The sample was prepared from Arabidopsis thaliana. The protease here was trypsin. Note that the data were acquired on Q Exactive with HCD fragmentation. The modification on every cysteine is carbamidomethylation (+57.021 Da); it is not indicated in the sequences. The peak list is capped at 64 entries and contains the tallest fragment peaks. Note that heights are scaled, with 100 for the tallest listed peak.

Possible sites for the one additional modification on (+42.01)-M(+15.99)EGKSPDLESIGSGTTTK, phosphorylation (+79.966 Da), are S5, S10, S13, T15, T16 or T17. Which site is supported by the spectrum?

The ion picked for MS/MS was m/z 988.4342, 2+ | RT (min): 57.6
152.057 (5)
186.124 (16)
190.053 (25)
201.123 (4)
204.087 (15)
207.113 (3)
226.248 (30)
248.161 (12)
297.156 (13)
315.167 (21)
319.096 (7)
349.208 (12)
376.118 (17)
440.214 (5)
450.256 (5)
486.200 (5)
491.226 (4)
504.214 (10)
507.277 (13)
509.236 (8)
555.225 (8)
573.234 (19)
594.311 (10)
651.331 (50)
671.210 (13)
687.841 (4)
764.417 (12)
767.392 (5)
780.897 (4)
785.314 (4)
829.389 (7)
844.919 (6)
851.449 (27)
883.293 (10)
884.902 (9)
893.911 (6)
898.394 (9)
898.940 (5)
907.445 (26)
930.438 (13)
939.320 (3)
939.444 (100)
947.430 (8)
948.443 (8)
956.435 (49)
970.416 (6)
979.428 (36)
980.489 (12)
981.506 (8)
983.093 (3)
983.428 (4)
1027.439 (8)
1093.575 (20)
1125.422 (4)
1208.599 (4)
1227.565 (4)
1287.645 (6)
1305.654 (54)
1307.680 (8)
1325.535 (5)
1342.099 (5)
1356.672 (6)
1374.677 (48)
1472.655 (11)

Ion evidence (y9 at 851.449, y11 at 1093.575 and y13 at 1305.654) fits S5, not S10. S5, not S13, is consistent with y7 at 651.331, y9 at 851.449 and y13 at 1305.654. S5 accounts for y7 at 651.331, y9 at 851.449 and y13 at 1305.654, which T15 cannot do. The modified residue is S5: (+42.01)-M(+15.99)EGKS(+79.97)PDLESIGSGTTTK.

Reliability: confident, 99%
Labelled peaks: 248.16 (y2) | 349.21 (y3) | 450.26 (y4) | 507.28 (y5) | 594.31 (y6) | 651.33 (y7) | 764.42 (y8) | 851.45 (y9) | 980.49 (y10) | 1093.58 (y11) | 1208.60 (y12) | 1305.65 (y13) | 1472.66 (y14) | 829.39 (y16++) | 893.91 (y17++) | 190.05 (b1) | 319.10 (b2) | 376.12 (b3) | 504.21 (b4) | 671.21 (b5) | 883.29 (b7) | 1125.42 (b9) | 1325.54 (b11) | 1287.65 (y13-H2O) | 1374.68 (y14-H3PO4) | 687.84 (y14-H3PO4++) | 844.92 (y17-H3PO4++) | 884.90 (y17-H2O++) | 440.21 (b4-CH4SO) | 486.20 (b4-H2O) | 573.23 (b5-H3PO4) | 785.31 (b7-H3PO4) | 898.39 (b8-H3PO4) | 1027.44 (b9-H3PO4) | 1227.57 (b11-H3PO4) | 939.44 (precursor-H3PO4++) | 956.44 (precursor-CH4SO++) | 979.43 (precursor-H2O++) | 186.12 (int GK) | 201.12 (int SI) | 297.16 (int EGK-H2O) | 315.17 (int EGK)